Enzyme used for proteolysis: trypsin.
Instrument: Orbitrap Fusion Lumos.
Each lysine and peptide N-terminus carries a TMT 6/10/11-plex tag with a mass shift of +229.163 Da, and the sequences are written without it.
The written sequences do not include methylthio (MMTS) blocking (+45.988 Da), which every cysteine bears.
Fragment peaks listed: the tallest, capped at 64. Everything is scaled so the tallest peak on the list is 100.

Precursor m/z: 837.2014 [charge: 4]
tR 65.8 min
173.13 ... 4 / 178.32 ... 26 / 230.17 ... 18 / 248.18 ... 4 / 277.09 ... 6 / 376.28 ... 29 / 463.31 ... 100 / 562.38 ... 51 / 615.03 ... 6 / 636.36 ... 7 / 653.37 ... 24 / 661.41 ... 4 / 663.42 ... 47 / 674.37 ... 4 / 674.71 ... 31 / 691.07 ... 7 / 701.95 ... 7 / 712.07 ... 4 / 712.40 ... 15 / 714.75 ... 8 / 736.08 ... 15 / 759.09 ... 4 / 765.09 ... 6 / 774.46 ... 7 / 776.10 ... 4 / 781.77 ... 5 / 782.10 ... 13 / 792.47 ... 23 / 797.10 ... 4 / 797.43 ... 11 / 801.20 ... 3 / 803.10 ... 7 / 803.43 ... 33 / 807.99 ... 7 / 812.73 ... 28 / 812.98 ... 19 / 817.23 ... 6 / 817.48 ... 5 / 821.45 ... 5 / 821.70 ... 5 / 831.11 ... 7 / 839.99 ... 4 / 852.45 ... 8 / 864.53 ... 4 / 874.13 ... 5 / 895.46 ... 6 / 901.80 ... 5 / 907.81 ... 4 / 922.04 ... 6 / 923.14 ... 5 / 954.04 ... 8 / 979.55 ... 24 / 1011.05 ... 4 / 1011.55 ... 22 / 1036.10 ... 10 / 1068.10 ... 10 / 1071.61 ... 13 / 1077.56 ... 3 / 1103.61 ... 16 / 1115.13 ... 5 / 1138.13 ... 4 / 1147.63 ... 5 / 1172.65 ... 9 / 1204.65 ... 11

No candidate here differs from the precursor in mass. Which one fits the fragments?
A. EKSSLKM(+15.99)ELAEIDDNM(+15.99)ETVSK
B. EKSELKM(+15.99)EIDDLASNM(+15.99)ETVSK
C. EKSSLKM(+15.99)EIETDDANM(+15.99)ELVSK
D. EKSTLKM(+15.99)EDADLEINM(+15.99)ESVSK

B, which is EKSELKM(+15.99)EIDDLASNM(+15.99)ETVSK. Count the b and y ions that match: 7 for A, 17 for B, 3 for C and 3 for D.

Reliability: firm, 99%
Ion assignments:
  230.17 cleaved tag
  277.09 M(+15.99)E internal
  376.28 y1
  463.31 y2
  562.38 y3
  636.36 b10(3+)
  663.42 y4
  674.71 b11(3+)
  701.95 b6(2+)
  712.40 b12(3+)
  736.08 b13(3+)
  765.09 b14(3+)
  774.46 y5-H2O
  792.47 y5
  803.10 b15(3+)
  839.99 b8(2+)
  954.04 b10(2+)
  1011.55 b11(2+)
  1068.10 b12(2+)
  1103.61 b13(2+)
  1138.13 b14-H2O(2+)